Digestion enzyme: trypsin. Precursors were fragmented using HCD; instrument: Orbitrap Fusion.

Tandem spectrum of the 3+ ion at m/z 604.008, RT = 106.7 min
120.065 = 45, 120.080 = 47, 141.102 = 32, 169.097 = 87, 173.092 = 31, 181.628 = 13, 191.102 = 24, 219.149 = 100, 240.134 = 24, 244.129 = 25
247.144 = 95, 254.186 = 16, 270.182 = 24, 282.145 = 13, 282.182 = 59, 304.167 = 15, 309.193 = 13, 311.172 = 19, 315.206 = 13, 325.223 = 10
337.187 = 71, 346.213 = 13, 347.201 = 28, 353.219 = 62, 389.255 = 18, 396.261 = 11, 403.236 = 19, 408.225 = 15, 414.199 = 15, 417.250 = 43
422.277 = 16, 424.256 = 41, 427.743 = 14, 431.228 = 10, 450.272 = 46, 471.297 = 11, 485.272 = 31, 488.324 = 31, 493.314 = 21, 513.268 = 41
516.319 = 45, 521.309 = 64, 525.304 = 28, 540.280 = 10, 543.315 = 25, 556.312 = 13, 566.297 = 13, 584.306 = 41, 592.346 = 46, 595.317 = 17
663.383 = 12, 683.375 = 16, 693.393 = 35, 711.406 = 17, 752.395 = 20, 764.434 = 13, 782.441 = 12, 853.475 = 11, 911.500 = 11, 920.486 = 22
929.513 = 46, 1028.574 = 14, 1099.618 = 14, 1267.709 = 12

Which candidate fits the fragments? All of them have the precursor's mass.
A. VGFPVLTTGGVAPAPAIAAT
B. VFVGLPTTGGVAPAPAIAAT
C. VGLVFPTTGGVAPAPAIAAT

Candidate B. Series b and y, matched ions: 10 for A, 13 for B and 11 for C.

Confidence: firm
Peak annotations: 120.065 (y1); 120.080 (immonium F); 173.092 (y2-H2O); 191.102 (y2); 219.149 (a2); 240.134 (internal-APA); 244.129 (y3-H2O); 247.144 (b2); 270.182 (internal-VGL); 282.182 (internal-PAI); 304.167 (internal-FVG); 337.187 (internal-APAP); 346.213 (b3); 353.219 (internal-APAI); 403.236 (b4); 414.199 (internal-PTTGG); 417.250 (internal-FVGL); 424.256 (internal-PAIAA); 450.272 (internal-PAPAI); 488.324 (a5); 513.268 (internal-PTTGGV); 516.319 (b5); 521.309 (internal-PAPAIA); 525.304 (y6-H2O); 543.315 (y6); 693.393 (y8-H2O); 711.406 (y8); 764.434 (y9-H2O); 782.441 (y9); 911.500 (b10-H2O); 929.513 (b10); 1028.574 (b11); 1099.618 (b12); 1267.709 (b14)